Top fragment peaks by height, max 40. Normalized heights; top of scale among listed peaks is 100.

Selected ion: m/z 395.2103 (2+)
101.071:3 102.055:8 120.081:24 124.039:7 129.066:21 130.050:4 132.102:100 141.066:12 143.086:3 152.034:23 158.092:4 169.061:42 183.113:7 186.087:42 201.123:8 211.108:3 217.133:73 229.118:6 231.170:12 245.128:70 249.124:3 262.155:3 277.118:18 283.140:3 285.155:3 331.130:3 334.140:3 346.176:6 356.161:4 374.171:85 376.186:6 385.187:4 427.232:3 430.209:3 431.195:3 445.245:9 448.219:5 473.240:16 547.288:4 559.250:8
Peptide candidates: {"GQPFEVL": "95%"}
Modified residues: none | Formula: C37H56N8O11 | Monoisotopic mass: 788.4069 Da | Precursor mass error: -1.0 ppm | Share of listed intensity explained: 54% | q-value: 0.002 | Protein match: Galectin-7 (LGALS7, P47929) | Protein positions: 84-90 | Species: Homo sapiens | Neutral mass: 788.406 Da | Order not fixed by the main ion series: G1-Q2
Peak labels: 132.102 [y1], 231.170 [y2], 186.087 [b2], 283.140 [b3], 430.209 [b4], 559.250 [b5], 169.061 [b2-NH3], 158.092 [a2], 356.161 [internal PFE-H2O], 374.171 [internal PFE], 376.186 [internal FEV], 473.240 [internal PFEV], 101.071 [immonium Q], 102.055 [immonium E], 120.081 [immonium F]

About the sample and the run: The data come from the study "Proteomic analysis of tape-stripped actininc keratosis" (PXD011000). The origin of the sample is Homo sapiens. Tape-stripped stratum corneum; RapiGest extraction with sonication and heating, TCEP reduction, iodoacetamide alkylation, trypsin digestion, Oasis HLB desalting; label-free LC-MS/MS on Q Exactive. Protein cleavage by trypsin. Run on Q Exactive, fragmented with HCD.